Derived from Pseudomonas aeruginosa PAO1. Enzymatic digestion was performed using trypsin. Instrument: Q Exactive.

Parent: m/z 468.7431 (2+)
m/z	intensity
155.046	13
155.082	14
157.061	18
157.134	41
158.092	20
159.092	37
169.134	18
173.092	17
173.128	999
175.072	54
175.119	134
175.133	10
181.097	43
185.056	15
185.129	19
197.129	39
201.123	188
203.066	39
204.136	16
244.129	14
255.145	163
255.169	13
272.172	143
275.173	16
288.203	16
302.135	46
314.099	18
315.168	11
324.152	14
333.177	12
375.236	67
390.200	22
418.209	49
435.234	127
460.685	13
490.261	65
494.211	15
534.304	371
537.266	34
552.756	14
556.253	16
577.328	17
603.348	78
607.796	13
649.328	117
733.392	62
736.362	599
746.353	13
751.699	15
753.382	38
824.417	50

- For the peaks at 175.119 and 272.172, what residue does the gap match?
  The spacing comes out at 97.053. That corresponds to proline (P), residue mass 97.053.

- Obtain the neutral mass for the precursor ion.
  935.472 Da, i.e. (m/z − 1.00728) × 2.

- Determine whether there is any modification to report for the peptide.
  Nope.

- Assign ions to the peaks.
  y1 +R (175.119); y2 +P (272.172); y3 +Y (435.234); y4 +V (534.304); y5 +D (649.328); y6 +S (736.362); b2 +SL (201.123); y1-NH3 (158.092); y2-NH3 (255.145); y3-NH3 (418.209); a2 (173.128); int(SD-CO) (175.072); int(SD-H2O) (185.056); int(SD) (203.066); int(SDV) (302.135)

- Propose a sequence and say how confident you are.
  SLSDVYPR
Match confidence: high, 99%